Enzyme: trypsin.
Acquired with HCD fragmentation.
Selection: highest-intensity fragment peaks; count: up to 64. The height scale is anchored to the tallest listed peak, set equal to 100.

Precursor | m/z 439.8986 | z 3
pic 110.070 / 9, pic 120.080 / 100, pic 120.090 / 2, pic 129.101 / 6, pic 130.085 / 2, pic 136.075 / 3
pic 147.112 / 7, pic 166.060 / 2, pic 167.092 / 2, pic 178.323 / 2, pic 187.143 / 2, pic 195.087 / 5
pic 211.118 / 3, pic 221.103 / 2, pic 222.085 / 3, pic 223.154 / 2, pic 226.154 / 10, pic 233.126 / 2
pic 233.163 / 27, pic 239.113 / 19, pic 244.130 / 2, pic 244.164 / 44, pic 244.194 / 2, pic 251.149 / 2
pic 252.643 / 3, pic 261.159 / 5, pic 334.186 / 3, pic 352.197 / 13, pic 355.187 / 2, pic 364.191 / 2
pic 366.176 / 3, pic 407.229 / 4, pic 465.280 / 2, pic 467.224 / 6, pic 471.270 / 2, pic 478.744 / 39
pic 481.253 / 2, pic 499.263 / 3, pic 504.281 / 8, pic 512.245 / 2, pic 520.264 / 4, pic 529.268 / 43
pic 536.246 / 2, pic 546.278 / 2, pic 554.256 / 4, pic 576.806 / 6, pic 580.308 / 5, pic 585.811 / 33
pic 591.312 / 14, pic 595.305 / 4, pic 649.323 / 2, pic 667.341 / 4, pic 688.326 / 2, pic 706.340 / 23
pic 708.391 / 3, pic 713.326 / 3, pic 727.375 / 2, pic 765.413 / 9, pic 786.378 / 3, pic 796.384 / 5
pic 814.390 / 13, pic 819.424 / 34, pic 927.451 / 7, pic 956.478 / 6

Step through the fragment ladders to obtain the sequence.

A neutral mass of 1316.674 Da follows from the precursor at m/z 439.8986 with charge 3+.

y ions in order from the C-terminus, measured from water plus a proton (19.018):
y1 147.112: +128.094 = K
y2 244.164: +97.052 = P
y3 407.229: +163.065 = Y
y4 504.281: +97.052 = P
y5 591.312: +87.031 = S
y6 706.340: +115.028 = D
y7 819.424: +113.084 = L/I
y8 956.478: +137.054 = H
Spacing between the final y ion and MH+: 361.20 = a gap of unknown composition

The b ions, taken from the N-terminus, build up from a proton (1.007):
b2 261.159: +260.152 = a gap that could be F + L/I
b4 499.263: +238.104 = a gap that could be H + T
b6 727.375: +228.112 = a gap that could be D + L/I, or E + V, or M + P

Given the precursor mass, the b ion at 261.159 and the y ion at 956.478 break bonds that are 101.05 apart: T

Partial sequence: {260.152}THLDSPYPK. Leu and Ile weigh the same, so both are written L.

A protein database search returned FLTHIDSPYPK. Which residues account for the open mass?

- FL: calculated 260.152, observed 260.152
Peptide mass: 1316.676 Da (calculated).

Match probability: 99%
Identified fragments:
147.112 y1
244.164 y2
407.229 y3
504.281 y4
252.643 y4²⁺
591.312 y5
706.340 y6
819.424 y7
956.478 y8
478.744 y8²⁺
529.268 y9²⁺
585.811 y10²⁺
261.159 b2
499.263 b4
727.375 b6
364.191 b6²⁺
129.101 y1-H2O
130.085 y1-NH3
226.154 y2-H2O
244.130 y4-NH3²⁺
688.326 y6-H2O
520.264 y9-H2O²⁺
576.806 y10-H2O²⁺
481.253 b4-H2O
355.187 b6-H2O²⁺
233.163 a2
471.270 a4
211.118 int TH-CO
221.103 int TH-H2O
223.154 int HI-CO
239.113 int TH
251.149 int HI
334.186 int LTH-H2O
352.197 int LTH
366.176 int HID
465.280 int LTHI
467.224 int THID
110.070 imm H
120.080 imm F
136.075 imm Y